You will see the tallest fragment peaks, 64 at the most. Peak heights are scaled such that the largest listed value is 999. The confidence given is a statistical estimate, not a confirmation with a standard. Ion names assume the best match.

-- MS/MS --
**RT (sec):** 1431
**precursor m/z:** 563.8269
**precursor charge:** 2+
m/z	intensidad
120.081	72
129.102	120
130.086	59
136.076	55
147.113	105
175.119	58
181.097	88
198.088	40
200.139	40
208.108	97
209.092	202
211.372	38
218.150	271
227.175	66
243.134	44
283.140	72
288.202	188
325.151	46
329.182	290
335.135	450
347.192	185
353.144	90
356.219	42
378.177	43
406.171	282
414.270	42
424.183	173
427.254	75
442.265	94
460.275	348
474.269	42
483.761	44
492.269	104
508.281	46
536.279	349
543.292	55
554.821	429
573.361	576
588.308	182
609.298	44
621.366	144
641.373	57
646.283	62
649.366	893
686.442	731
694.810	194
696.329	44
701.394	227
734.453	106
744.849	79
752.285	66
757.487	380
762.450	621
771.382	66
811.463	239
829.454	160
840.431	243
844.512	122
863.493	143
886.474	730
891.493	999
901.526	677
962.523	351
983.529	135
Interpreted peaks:
- y1, 147.113
- y2, 218.150
- y3, 347.192
- y4, 460.275
- y5, 573.361
- y6, 686.442
- y7, 757.487
- y8, 844.512
- y9, 901.526
- b3, 283.140
- y1-H2O, 129.102
- y1-NH3, 130.086
- y2-H2O, 200.139
- y3-H2O, 329.182
- y4-H2O, 442.265
- b2-H2O, 208.108
- b2-NH3, 209.092
- b4-NH3, 353.144
- b5-NH3, 424.183
- b6-H2O, 536.279
- b7-H2O, 649.366
- b8-H2O, 762.450
- b9-H2O, 891.493
- b10-H2O, 962.523
- p-H2O^2, 554.821
- LL internal, 227.175
- LE internal, 243.134
- LLE internal, 356.219
- LLEA internal, 427.254
Sequences that fit:
#1 QPGSALLLEAK, probability 0.99
PTMs: none
Calculated mass: 1125.6394 Da
Precursor mass error: -0.1 ppm
Cleavages seen: 9 of 10
Protein match: Eukaryotic translation initiation factor 3 subunit 7 (PPAR00522_LOCUS16816, A0A7S0YMD9)
Observed mass: 1125.639 Da
Order not fixed by the main ion series: Q1-P2

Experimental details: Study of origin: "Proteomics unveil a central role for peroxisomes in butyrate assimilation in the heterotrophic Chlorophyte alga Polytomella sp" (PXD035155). The sample comes from Polytomella sp. SAG 198.80. The sample: strain: SAG 198.80; material: cells; medium: HBP medium with butyrate (1 gC/L); time: exponential growth phase. The protein sample was treated with trypsin for digestion. MS instrument: Q Exactive HF.